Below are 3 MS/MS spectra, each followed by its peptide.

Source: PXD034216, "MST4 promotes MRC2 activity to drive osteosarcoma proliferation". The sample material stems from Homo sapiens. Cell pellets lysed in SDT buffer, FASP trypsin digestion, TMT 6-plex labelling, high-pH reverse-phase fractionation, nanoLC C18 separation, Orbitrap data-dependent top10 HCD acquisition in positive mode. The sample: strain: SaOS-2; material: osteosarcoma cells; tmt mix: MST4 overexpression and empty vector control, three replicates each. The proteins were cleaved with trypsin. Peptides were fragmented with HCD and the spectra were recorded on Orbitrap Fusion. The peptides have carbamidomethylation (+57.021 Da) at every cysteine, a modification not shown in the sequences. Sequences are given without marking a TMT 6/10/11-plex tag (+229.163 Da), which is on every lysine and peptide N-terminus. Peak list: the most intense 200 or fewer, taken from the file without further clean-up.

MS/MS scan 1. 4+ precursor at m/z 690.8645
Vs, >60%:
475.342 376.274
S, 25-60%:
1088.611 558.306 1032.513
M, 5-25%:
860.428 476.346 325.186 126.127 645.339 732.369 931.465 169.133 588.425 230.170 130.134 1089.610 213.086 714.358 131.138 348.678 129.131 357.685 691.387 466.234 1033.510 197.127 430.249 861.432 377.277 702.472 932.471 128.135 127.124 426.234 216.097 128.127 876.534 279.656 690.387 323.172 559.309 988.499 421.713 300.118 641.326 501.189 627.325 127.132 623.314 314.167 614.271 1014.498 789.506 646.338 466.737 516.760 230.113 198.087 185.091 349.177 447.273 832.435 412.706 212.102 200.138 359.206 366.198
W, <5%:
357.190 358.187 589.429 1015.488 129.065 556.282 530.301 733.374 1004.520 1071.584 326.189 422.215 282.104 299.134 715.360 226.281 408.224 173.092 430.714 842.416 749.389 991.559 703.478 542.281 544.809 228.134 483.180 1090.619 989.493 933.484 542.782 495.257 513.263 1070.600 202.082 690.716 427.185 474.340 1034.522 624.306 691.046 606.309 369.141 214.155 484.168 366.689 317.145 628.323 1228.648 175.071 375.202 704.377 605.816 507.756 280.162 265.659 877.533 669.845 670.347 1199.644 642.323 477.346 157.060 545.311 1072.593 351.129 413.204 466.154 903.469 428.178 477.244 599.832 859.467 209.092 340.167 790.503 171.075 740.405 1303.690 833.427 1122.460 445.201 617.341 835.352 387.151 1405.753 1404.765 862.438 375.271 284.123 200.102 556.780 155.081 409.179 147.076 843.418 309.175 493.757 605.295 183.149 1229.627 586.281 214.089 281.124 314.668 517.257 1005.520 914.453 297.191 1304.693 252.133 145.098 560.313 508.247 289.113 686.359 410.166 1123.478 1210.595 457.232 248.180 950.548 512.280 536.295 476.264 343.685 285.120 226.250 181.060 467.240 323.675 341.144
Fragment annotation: 376.27 y1, 475.34 y2, 588.43 y3, 702.47 y4, 789.51 y5, 876.53 y6, 991.56 y7, 1088.61 y8, 544.81 y8^2+, 1303.69 y10, 430.25 b2, 558.31 b3, 645.34 b4, 732.37 b5, 860.43 b6, 931.47 b7, 1032.51 b8, 1070.60 y8-H2O, 1071.58 y8-NH3, 536.30 y8-NH3^2+, 1199.64 y9-NH3, 599.83 y9-H2O^2+, 627.33 b4-H2O, 714.36 b5-H2O, 842.42 b6-H2O, 1014.50 b8-H2O, 1015.49 b8-NH3, 617.34 a4, 704.38 a5, 832.44 a6, 903.47 a7, 1004.52 a8, 686.36 precursor-H2O^4+, 145.10 AT-CO internal, 147.08 SS-CO internal, 155.08 AT-H2O internal, 157.06 SS-H2O internal, 169.13 PV-CO internal, 173.09 AT internal, 175.07 SS internal, 185.09 PD-CO internal, 197.13 PV internal, 198.09 QS-H2O internal, 200.10 AQ internal, 200.14 VQ-CO internal, 202.08 SN internal, 212.10 QT-H2O internal, 213.09 PD internal, 216.10 QS internal, 228.13 VQ internal, 230.11 QT internal, 289.11 SSN internal, 299.13 QTS-H2O internal, 300.12 PDS internal, 317.15 QTS internal, 325.19 PVQ internal, 341.14 QPD internal, 387.15 PDSS internal, 426.23 TPVQ internal, 428.18 SQPD internal, 445.20 QTSQ internal, 501.19 PDSSN internal, 513.26 PVQTS internal, 614.27 PDSSNI internal, 641.33 PVQTSQ internal, 230.17 whole tag, 126.13 reporter, 127.12 reporter, 127.13 reporter, 128.13 reporter, 128.14 reporter, 129.13 reporter, 130.13 reporter, 131.14 reporter, 214.09 PD internal isotope, 326.19 PVQ internal isotope, 377.28 y1 isotope, 476.35 y2 isotope, 477.35 y2 2nd isotope, 545.31 y8^2+ isotope, 559.31 b3 isotope, 560.31 b3 2nd isotope, 589.43 y3 isotope, 628.32 b4-H2O isotope, 646.34 b4 isotope, 703.48 y4 isotope, 715.36 b5-H2O isotope, 733.37 b5 isotope, 790.50 y5 isotope, 843.42 b6-H2O isotope, 861.43 b6 isotope, 862.44 b6 2nd isotope, 877.53 y6 isotope, 932.47 b7 isotope, 1005.52 a8 isotope, 1033.51 b8 isotope, 1034.52 b8 2nd isotope, 1072.59 y8-NH3 isotope, 1089.61 y8 isotope, 1090.62 y8 2nd isotope, 1304.69 y10 isotope
Proposed peptide: EAQSSQATPVQTSQPDSSNIVK
P(correct): 99%
Chemical formula: C110[13C]8H196N30[15N]2O43 | Theoretical neutral mass: 2759.4343 Da | Mass error: -2.0 ppm | Share of listed intensity explained: 71% | Bonds covered: 16 of 21 | Protein: 5'-3' exoribonuclease 1 (XRN1, Q8IZH2)

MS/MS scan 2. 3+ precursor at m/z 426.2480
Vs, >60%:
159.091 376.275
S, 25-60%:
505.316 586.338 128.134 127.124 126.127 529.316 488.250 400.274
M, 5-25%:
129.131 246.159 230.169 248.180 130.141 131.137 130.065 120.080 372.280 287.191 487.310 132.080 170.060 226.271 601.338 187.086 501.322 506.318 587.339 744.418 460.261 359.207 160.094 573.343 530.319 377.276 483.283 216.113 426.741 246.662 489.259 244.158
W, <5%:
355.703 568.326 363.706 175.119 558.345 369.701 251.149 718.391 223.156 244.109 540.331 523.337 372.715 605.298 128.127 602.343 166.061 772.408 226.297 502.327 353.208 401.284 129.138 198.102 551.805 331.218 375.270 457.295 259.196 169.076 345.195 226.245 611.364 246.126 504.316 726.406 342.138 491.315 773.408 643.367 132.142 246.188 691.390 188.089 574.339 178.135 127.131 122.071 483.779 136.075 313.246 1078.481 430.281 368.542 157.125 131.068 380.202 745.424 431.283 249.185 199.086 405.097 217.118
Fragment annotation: 376.28 y1, 505.32 y2, 691.39 y3, 287.19 b1, 400.27 b2, 529.32 b3, 586.34 b4, 487.31 y2-H2O, 244.16 y2-H2O^2+, 568.33 b4-H2O, 259.20 a1, 372.28 a2, 501.32 a3, 558.35 a4, 216.11 GW-CO internal, 244.11 GW internal, 159.09 imm(W), 230.17 whole tag, 126.13 reporter, 127.12 reporter, 127.13 reporter, 128.13 reporter, 128.13 reporter, 129.13 reporter, 129.14 reporter, 130.14 reporter, 131.14 reporter, 132.14 reporter isotope, 160.09 imm(W) isotope, 217.12 GW-CO internal isotope, 377.28 y1 isotope, 502.33 a3 isotope, 506.32 y2 isotope, 530.32 b3 isotope, 587.34 b4 isotope
Proposed peptide: GLEGWEK
P(correct): 95%
Chemical formula: C53[13C]8H95N11[15N]2O16 | Theoretical neutral mass: 1275.7229 Da | Mass error: -0.6 ppm | Share of listed intensity explained: 65% | Bonds covered: 6 of 6 | Protein: Adenylosuccinate synthetase isozyme 2 (ADSS2, P30520)

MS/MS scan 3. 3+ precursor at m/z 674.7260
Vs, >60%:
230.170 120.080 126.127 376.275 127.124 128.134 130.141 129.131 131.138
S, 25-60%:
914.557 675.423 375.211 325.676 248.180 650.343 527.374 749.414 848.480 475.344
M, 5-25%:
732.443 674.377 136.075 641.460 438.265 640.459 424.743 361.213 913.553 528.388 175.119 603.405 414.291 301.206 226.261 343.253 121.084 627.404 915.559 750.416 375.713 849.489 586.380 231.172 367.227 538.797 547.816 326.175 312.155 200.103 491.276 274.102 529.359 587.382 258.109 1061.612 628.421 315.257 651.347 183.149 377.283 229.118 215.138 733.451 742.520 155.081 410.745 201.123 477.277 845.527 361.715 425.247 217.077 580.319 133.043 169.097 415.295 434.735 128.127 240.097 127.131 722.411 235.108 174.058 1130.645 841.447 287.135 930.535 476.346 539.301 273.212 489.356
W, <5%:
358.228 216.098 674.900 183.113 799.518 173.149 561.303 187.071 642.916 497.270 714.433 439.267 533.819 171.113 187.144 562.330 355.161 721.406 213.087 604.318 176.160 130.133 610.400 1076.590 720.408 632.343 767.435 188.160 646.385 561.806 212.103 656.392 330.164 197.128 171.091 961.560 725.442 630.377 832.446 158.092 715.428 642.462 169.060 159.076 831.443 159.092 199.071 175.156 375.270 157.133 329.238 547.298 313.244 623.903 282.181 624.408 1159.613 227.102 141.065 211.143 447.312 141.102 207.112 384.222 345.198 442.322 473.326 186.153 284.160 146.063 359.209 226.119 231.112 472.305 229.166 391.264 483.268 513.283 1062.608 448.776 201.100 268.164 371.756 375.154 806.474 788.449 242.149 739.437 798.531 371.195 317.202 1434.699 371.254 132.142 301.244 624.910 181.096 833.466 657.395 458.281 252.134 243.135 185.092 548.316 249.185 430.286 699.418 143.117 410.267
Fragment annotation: 376.28 y1, 475.34 y2, 603.41 y3, 732.44 y4, 845.53 y5, 1061.61 y7, 367.23 b1, 438.27 b2, 268.16 b3^2+, 650.34 b4, 325.68 b4^2+, 749.41 b5, 375.21 b5^2+, 848.48 b6, 424.74 b6^2+, 961.56 b7, 1076.59 b8, 538.80 b8^2+, 586.38 y3-NH3, 714.43 y4-H2O, 580.32 b9-H2O^2+, 410.27 a2, 312.16 PDV internal, 330.16 LDT internal, 230.17 whole tag, 126.13 reporter, 127.12 reporter, 127.13 reporter, 128.13 reporter, 128.13 reporter, 129.13 reporter, 130.13 reporter, 130.14 reporter, 131.14 reporter, 132.14 reporter isotope, 231.17 whole tag isotope, 326.18 b4^2+ isotope, 375.71 b5^2+ isotope, 425.25 b6^2+ isotope, 439.27 b2 isotope, 476.35 y2 isotope, 539.30 b8^2+ isotope, 587.38 y3-NH3 isotope, 651.35 b4 isotope, 733.45 y4 isotope, 750.42 b5 isotope, 849.49 b6 isotope, 1062.61 y7 isotope
Proposed peptide: HAPDVVLDTLEQVK
P(correct): 99%
Chemical formula: C85[13C]8H154N20[15N]2O27 | Theoretical neutral mass: 2021.1563 Da | Mass error: -0.1 ppm | Share of listed intensity explained: 50% | Bonds covered: 13 of 13 | Protein: SLIT-ROBO Rho GTPase-activating protein 1 (SRGAP1, Q7Z6B7)